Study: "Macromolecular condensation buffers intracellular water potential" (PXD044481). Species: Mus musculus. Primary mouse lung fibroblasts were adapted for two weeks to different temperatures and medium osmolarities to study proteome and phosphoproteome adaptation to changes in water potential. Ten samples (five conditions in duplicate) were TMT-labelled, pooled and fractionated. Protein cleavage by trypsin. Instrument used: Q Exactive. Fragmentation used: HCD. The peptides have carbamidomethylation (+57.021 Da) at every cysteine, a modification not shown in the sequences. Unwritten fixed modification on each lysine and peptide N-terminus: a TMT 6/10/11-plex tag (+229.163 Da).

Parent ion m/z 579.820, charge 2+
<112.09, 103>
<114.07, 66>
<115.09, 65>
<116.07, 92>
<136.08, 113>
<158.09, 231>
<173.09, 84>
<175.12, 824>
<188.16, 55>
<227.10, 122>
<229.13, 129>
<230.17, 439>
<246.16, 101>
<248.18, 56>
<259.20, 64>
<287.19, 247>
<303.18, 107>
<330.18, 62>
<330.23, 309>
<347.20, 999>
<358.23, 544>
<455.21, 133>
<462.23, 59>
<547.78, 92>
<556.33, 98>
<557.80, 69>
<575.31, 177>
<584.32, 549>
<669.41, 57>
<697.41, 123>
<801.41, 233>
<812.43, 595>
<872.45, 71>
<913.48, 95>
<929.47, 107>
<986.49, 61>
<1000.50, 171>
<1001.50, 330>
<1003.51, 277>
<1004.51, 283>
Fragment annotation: y1 at 175.12, y2 at 246.16, y3 at 347.20, y4 at 462.23, y5 at 575.31, y7 at 801.41, y8 at 872.45, b1 at 287.19, b2 at 358.23, b4 at 584.32, b5 at 697.41, b6 at 812.43, b7 at 913.48, y1-17 at 158.09, y2-17 at 229.13, y3-17 at 330.18, a1 at 259.20, a2 at 330.23, a4 at 556.33, a5 at 669.41, internal TA at 173.09, internal PQ(+0.98) at 227.10, internal PQ(+0.98)LD at 455.21, Imm-R-17 at 112.09, tag ion at 230.17
Interpretation: GAPQ(+0.98)LDTAR, near certain
Modified residues: deamidation on Q4
Molecular formula: C46[13C]4H84N13[15N]O17
Calculated monoisotopic mass: 1157.6243 Da
Explained intensity: 77%
Neutral mass: 1157.625 Da
Order not shown by the fragments: P3-Q4